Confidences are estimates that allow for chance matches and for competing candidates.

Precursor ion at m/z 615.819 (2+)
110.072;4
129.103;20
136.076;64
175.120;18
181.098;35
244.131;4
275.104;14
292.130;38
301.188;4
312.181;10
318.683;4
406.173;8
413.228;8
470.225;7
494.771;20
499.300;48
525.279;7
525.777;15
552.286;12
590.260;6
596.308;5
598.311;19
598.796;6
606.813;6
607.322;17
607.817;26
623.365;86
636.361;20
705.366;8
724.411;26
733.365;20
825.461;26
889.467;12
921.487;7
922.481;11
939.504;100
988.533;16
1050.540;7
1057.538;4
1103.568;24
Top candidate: YQNTTPLTHR
Conf.: 0.99
Modifications: none | Chemical formula: C53H83N17O17 | Matched intensity: 58% | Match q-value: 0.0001 | From protein: Phosphoesterase RecJ domain-containing protein (SAMN02745219_00309, A0A1M6B4V9) | Location: 167-176 | Order taken from the database: Y1-Q2, P6-L7
Fragment ions: [(939.50, "y8+"), (623.37, "y5+"), (136.08, "imm Y"), (292.13, "b2+"), (724.41, "y6+"), (825.46, "y7+"), (175.12, "y1+"), (525.78, "y9-NH3++"), (275.10, "b2-NH3+"), (922.48, "y8-NH3+"), (312.18, "y2+"), (413.23, "y3+"), (406.17, "b3+"), (1050.54, "y9-NH3+"), (525.28, "y9-H2O++"), (921.49, "y8-H2O+"), (606.81, "prec-H2O++"), (590.26, "b5-H2O+"), (110.07, "imm H")]

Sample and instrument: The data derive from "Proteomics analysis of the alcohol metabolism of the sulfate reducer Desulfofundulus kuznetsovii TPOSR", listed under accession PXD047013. The analysed material came from Desulfofundulus sp. TPOSR. Conditions of this sample: strain: TPOSR (DSM 110707); genome: GCF_011393055.1; material: cells; treatment: lactate (20 mM) as electron donor; time: mid-exponential phase. Enzyme: trypsin. How were the spectra acquired? On Orbitrap Exploris 480, using HCD.